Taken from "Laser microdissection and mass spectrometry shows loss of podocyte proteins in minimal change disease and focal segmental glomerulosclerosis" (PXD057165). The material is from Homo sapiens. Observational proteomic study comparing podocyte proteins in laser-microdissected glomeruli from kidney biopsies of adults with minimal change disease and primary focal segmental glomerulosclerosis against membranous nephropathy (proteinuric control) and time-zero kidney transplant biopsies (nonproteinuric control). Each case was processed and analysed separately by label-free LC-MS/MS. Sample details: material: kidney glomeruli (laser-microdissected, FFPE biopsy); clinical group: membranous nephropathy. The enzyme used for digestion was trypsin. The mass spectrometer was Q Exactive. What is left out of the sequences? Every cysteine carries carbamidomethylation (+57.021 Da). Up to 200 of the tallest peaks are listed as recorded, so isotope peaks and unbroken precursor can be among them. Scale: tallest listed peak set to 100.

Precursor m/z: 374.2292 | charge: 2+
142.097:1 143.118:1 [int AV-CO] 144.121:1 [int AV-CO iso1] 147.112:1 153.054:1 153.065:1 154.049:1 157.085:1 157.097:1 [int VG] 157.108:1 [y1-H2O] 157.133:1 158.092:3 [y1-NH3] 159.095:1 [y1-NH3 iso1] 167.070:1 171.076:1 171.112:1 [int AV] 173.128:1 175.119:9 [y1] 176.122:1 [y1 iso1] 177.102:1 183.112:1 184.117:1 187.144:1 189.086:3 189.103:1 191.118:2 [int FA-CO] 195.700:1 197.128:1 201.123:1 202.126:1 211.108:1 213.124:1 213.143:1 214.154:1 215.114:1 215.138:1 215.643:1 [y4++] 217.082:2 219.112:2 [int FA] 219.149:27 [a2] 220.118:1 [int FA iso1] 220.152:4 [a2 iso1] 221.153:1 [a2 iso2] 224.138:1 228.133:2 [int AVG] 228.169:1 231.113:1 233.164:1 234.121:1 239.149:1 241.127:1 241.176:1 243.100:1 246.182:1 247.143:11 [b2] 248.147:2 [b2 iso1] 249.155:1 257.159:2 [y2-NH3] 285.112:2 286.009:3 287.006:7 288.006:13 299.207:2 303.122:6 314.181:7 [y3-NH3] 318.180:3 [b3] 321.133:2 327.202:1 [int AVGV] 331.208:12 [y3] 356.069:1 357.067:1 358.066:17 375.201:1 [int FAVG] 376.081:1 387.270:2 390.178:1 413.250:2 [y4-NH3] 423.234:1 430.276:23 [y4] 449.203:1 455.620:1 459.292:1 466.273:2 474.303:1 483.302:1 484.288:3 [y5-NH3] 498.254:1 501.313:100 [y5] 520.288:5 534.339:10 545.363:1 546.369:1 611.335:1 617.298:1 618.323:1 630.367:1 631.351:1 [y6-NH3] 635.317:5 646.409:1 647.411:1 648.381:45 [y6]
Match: VFAVGVR
Chance of being right: 99%
PTMs: none
Molecular formula: C35H58N10O8
Monoisotopic mass: 746.4439 Da
Precursor error: -0.1 ppm
Explained intensity: 72%
Backbone bonds with an ion: 5 of 6
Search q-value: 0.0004
Precursor neutral mass: 746.444 Da